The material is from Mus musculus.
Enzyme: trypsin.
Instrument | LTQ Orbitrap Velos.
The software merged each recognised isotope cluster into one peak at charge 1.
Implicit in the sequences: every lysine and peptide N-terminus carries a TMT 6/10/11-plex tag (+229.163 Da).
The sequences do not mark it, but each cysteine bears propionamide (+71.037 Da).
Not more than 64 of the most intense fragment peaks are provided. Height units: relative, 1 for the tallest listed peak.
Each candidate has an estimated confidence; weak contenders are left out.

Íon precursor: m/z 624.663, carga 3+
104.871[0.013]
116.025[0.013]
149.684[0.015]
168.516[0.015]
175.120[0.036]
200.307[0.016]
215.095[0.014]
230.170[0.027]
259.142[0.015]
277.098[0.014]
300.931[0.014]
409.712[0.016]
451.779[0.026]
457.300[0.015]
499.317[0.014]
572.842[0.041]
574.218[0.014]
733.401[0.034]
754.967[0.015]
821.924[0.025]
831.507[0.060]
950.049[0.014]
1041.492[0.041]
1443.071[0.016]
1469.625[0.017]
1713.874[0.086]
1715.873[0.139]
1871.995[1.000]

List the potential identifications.
#1 EKDAIECFMTR | 99%

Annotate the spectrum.
1871.995 (prec); 831.507 (b3); 1041.492 (y8); 572.842 (b6^2); 175.120 (y1); 733.401 (b8^2); 451.779 (b4^2); 259.142 (y2-17); 499.317 (b5-18^2)